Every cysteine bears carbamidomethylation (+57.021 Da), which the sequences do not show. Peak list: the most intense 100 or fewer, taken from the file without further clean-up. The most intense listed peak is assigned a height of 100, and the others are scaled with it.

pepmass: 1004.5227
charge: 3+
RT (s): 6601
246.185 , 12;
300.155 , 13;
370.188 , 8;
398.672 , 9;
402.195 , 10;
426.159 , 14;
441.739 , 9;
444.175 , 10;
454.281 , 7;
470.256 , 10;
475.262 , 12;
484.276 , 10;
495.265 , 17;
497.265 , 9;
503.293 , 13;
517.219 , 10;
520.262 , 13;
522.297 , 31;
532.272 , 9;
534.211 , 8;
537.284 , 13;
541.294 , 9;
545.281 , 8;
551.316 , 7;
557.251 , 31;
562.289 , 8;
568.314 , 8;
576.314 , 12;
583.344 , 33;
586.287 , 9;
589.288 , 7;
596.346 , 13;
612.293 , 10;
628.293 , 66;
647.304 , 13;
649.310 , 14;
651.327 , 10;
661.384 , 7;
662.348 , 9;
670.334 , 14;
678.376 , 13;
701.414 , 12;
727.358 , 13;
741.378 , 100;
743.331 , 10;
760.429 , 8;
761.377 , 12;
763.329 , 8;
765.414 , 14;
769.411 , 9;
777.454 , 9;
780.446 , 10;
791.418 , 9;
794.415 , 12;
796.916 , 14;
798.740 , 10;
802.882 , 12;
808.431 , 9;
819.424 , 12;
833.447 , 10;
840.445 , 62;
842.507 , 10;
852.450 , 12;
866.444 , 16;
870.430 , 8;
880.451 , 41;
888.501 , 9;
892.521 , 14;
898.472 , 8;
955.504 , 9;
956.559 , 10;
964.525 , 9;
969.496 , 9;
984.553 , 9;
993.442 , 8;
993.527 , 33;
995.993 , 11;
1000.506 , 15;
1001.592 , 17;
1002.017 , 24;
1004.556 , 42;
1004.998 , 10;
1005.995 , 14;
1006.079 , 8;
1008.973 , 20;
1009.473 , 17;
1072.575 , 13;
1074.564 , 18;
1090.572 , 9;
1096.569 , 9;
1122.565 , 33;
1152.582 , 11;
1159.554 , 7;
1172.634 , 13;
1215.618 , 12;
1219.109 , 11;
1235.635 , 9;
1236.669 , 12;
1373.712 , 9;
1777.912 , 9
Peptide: EGLIAVFDLGGGTFDVSVLEISNGVFEVK
Match confidence: 45%
Observed mass: 3010.546 Da
Identified fragments:
583.34 b6
522.30 y4
300.16 b3
678.38 y6
1072.58 b11
246.19 y2
484.28 b5
1777.91 b18
760.43 y14(2+)

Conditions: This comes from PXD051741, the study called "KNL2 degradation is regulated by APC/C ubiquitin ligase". The sample under study is from Arabidopsis thaliana. The peptides result from digestion with trypsin. Measurements were performed with maXis as the instrument.